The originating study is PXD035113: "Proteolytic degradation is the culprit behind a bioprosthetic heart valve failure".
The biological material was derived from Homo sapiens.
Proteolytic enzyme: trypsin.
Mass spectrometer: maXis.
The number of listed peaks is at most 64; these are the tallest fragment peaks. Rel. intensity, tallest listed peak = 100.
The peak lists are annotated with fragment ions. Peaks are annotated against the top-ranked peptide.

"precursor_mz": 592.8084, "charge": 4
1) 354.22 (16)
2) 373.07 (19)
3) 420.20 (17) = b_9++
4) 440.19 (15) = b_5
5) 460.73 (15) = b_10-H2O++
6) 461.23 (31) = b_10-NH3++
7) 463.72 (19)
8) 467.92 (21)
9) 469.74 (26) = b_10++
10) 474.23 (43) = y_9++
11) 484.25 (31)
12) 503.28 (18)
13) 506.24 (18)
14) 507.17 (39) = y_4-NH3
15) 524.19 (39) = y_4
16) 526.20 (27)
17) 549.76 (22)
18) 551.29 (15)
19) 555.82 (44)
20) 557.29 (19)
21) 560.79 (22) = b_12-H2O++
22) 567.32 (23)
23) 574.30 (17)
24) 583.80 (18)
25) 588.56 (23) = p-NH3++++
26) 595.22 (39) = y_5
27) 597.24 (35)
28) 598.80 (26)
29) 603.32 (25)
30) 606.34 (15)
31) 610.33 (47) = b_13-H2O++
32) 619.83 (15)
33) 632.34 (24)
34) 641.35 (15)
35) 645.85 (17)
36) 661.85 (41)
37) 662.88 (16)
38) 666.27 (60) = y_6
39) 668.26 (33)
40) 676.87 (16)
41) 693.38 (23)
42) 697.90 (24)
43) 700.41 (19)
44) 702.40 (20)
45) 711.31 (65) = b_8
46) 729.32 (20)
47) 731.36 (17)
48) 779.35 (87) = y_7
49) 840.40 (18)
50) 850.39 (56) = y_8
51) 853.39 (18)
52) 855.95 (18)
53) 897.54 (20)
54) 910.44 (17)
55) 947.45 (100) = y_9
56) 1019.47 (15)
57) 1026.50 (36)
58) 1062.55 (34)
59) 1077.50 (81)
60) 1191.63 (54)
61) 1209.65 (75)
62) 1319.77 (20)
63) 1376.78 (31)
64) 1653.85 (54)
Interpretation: HSTGGVGDKVSLVLAPALAAC(cam)GC(cam)K
Confidence: fairly high, 90%
Mods: carbamidomethylation on C21 and carbamidomethylation on C23; Calculated mass: 2367.2039 Da; Precursor error: +0.3 ppm; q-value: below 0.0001; From protein: Thymidine phosphorylase (TYMP, P19971); Protein's organism: Homo sapiens